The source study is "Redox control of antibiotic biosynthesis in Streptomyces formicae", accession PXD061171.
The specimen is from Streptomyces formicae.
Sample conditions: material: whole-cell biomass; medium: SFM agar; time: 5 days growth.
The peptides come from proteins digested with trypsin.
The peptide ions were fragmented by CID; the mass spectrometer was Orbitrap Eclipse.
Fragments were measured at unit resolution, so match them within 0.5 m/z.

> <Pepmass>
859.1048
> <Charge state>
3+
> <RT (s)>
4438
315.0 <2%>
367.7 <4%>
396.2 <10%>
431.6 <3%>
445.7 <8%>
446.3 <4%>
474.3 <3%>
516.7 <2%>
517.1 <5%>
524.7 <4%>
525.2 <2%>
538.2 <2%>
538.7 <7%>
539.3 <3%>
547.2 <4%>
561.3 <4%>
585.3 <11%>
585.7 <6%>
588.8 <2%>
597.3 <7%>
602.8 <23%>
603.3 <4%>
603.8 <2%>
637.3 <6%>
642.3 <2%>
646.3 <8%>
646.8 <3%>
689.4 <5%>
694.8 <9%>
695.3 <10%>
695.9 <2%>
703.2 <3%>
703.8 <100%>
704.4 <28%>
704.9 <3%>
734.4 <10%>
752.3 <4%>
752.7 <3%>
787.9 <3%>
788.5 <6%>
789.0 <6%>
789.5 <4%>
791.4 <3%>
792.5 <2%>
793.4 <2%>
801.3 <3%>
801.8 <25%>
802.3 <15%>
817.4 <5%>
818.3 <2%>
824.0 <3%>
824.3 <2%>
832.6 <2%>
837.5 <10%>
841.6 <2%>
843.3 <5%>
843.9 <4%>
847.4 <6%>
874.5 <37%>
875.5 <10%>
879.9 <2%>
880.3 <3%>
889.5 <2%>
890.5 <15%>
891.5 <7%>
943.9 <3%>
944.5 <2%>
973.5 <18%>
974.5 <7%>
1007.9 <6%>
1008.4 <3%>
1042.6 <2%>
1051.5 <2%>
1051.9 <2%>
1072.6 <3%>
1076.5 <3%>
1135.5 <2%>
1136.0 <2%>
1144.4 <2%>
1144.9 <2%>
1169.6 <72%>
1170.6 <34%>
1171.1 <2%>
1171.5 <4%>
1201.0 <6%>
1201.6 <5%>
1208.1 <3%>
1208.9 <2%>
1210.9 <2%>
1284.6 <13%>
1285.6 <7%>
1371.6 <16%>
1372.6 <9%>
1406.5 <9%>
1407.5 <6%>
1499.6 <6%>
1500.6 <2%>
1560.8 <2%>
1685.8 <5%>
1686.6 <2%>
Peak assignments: 474.3: y3 +WIR; 561.3: y4 +S; 689.4: y5 +Q; 817.4: y6 +Q; 874.5: y7 +G; 973.5: y8 +V; 1072.6: y9 +V; 1169.6: y10 +P; 585.3: y10++; 1284.6: y11 +D; 1371.6: y12 +S; 1499.6: y13 +Q; 1685.8: y14 +W; 597.3: b2 +[TMTpro]-YE; 734.4: b3 +H; 367.7: b3++; 791.4: b4 +G; 396.2: b4++; 890.5: b5 +V; 445.7: b5++; 1076.5: b6 +W; 538.7: b6++; 602.8: b7++ +Q; 646.3: b8++ +S; 1406.5: b9 +D; 703.8: b9++; 752.3: b10++ +P; 801.8: b11++ +V; 879.9: b13++ +VG; 943.9: b14++ +Q; 1007.9: b15++ +Q; 1051.5: b16++ +S; 1201.0: b18++ +WI; 694.8: b9-H2O++; 792.5: b4 isotope; 818.3: y6 isotope; 875.5: y7 isotope; 891.5: b5 isotope; 974.5: y8 isotope; 1170.6: y10 isotope; 1285.6: y11 isotope; 1372.6: y12 isotope; 1407.5: b9 isotope; 1500.6: y13 isotope; 1686.6: y14 isotope
Peptide call: [TMTpro]-YEHGVWQSDPVVGQQSWIR
Chance of being right: 0.99
PTMs: a TMTpro tag on the N-terminus | Chemical formula: C111[13C]7H172N30[15N]2O33 | Calculated mass: 2574.2940 Da | Error: -0.6 ppm | Bond coverage: 16 of 18 | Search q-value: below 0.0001 | Protein: site-specific DNA-methyltransferase (adenine-specific) (KY5_6035, A0A291QHY2)